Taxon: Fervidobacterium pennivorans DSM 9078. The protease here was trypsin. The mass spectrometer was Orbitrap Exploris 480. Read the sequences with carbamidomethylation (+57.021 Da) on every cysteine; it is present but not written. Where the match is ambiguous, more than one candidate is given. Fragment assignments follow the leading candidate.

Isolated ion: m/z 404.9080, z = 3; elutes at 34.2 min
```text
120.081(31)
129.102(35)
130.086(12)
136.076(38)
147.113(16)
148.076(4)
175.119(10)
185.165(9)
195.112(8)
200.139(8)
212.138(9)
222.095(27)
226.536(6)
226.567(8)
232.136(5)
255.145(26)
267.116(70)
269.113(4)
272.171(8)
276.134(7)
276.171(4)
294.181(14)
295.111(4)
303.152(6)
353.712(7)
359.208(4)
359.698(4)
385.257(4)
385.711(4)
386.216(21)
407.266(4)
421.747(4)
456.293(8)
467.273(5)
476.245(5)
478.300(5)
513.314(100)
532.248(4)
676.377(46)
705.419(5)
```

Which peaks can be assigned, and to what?
147.113 y1 +K; 294.181 y2 +F; 407.266 y3 +I; 478.300 y4 +A; 421.747 y7²⁺ +HNL; 129.102 y1-H2O; 130.086 y1-NH3; 276.171 y2-H2O; 303.152 b5-NH3²⁺; 359.208 b6-H2O²⁺; 359.698 b6-NH3²⁺; 120.081 imm F

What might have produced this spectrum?
- KLEHNLAIFK, probability 99%
Further peaks fit a co-eluting peptide: MYGALPR (2+), giving 175.119 y1; 272.171 y2; 295.111 b2; 385.257 y3; 456.293 y4; 513.314 y5; 676.377 y6